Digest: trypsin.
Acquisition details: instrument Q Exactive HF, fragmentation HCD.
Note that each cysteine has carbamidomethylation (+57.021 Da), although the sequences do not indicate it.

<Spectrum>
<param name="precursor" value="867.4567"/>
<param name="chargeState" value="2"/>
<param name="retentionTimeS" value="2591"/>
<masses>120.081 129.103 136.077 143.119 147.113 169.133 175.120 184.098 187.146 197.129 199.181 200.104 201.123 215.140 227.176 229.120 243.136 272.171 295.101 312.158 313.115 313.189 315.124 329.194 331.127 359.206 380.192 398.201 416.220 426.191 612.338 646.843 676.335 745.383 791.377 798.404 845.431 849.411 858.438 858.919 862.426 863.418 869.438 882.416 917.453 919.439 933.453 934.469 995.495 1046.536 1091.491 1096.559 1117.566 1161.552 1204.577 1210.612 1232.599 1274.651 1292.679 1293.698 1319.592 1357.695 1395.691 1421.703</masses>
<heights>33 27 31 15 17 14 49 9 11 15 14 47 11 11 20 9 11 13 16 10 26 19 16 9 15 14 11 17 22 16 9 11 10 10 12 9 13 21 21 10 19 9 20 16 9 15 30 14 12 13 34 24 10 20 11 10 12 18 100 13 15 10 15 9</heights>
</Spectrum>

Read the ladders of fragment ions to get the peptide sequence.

The precursor ion at m/z 867.4567 carries charge 2+, so its neutral mass is 1732.899 Da.

y ions read from the C-terminal end; the starting point is water plus a proton (19.018):
y1 175.120: +156.102 = R
y2 272.171: +97.051 = P
y3 329.194: +57.023 = G
y4 416.220: +87.026 = S
y6 676.335: +260.115 = perhaps L/I + M(+15.99), or P + Y (order unknown)
y7 791.377: +115.042 = D
y8 862.426: +71.049 = A
y9 933.453: +71.027 = A
y(n) 1161.552: +228.099 = perhaps D + L/I, or E + V, or M + P, or N + N (order unknown)
y(n) 1274.651: +113.099 = L/I
y(n) 1421.703: +147.052 = F
From the last y ion to the intact peptide (MH+): 312.20 = possibly R + R

b fragments, read from the N-terminus, starting with one proton (1.007):
b2 200.104: +199.097 = perhaps A + Q (order unknown)
b3 313.189: +113.085 = L/I

Reading, N- to C-terminus: <gap 199.097>LFL<gap 228.099>AAD<gap 260.115>SGPR (unresolved stretches are given as masses). L = Leu or Ile.

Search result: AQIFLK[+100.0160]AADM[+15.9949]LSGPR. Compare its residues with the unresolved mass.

199.097 Da is AQ, whose residues add up to 199.096.
228.099 Da is K[+100.0160], whose residues add up to 228.111.
260.115 Da is M[+15.9949]L, whose residues add up to 260.119.
Total: 1732.882 Da calculated, 1732.899 Da from the precursor.

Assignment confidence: 90%
Matched peaks: 175.120 -> y1, 200.104 -> b2, 120.081 -> imm F, 933.453 -> y9, 416.220 -> y4, 858.438 -> precursor-H2O++, 1161.552 -> y10, 313.189 -> b3, 862.426 -> y8, 1274.651 -> y11, 272.171 -> y2, 791.377 -> y7, 676.335 -> y6, 858.919 -> precursor-NH3++, 1421.703 -> y12, 329.194 -> y3